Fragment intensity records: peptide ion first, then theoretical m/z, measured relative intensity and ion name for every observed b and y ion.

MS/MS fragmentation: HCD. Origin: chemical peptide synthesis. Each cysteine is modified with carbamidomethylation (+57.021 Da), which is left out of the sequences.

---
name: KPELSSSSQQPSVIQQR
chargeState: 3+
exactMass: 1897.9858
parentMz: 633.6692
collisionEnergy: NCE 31
masses: [175.119, 226.155, 272.664, 303.178, 355.198, 365.193, 408.709, 414.240, 431.236, 468.282, 472.738, 478.270, 536.767, 544.320, 555.314, 642.346, 643.389, 716.363, 729.378, 730.421, 816.410, 827.473, 944.468, 955.532, 1072.527, 1170.623]
heights: [331, 48, 10, 97, 94, 52, 13, 485, 98, 46, 28, 21, 137, 180, 76, 28, 126, 75, 118, 291, 135, 999, 107, 74, 102, 4]
annotation: ["y1", "b2", "y4++", "y2", "b3", "b7++", "b8++", "y7++", "y3", "b4", "b9++", "y8++", "b10++", "y4", "b5", "b6", "y5", "y13++", "b7", "y6", "b8", "y7", "b9", "y8", "b10", "y10"]

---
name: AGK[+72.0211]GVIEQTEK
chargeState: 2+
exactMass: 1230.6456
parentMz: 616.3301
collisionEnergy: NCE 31
masses: [129.066, 147.113, 329.182, 386.203, 428.232, 485.272, 505.262, 543.277, 598.356, 634.304, 747.388, 855.457, 1085.547]
heights: [21, 260, 635, 7, 4, 59, 414, 34, 170, 853, 999, 5, 13]
annotation: ["b2", "y1", "b3", "b4", "b8++", "b5", "y4", "b10++", "b6", "y5", "y6", "b8", "b10"]

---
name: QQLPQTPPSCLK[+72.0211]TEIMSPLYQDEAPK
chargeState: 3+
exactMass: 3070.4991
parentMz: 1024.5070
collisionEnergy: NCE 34
masses: [147.113, 244.166, 257.124, 315.203, 370.208, 444.245, 559.272, 687.331, 696.367, 725.872, 850.394, 1060.531, 1147.563, 1278.604]
heights: [399, 745, 648, 193, 564, 196, 280, 219, 532, 411, 247, 999, 949, 709]
annotation: ["y1", "y2", "b2", "y3", "b3", "y4", "y5", "y6", "b6", "b12++", "y7", "y9", "y10", "y11"]

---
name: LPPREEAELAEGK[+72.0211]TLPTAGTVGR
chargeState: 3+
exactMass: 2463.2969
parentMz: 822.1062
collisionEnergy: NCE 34
masses: [175.119, 379.711, 560.315, 661.363, 758.416, 871.500, 922.463, 972.547, 1035.547, 1106.584, 1235.627]
heights: [311, 104, 103, 112, 999, 283, 149, 239, 128, 98, 151]
annotation: ["y1", "y8++", "y6", "y7", "y8", "y9", "b8", "y10", "b9", "b10", "b11"]

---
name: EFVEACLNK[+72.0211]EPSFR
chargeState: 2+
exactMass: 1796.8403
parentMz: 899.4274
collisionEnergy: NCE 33
masses: [175.119, 277.118, 376.187, 505.229, 506.272, 635.315, 835.431, 949.474, 1062.558]
heights: [620, 461, 108, 63, 999, 361, 272, 458, 437]
annotation: ["y1", "b2", "b3", "b4", "y4", "y5", "y6", "y7", "y8"]

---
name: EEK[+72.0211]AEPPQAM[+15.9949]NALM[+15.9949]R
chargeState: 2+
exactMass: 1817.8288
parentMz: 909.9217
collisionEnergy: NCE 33
masses: [175.119, 259.092, 435.238, 459.209, 530.246, 532.255, 580.781, 767.354, 838.391, 845.400, 966.450, 1063.502, 1160.555, 1289.598, 1360.635]
heights: [387, 69, 68, 431, 140, 169, 967, 77, 63, 182, 55, 121, 999, 88, 61]
annotation: ["y1", "b2", "y3", "b3", "b4", "y9++", "y10++", "y6", "y7", "y14++", "y8", "y9", "y10", "y11", "y12"]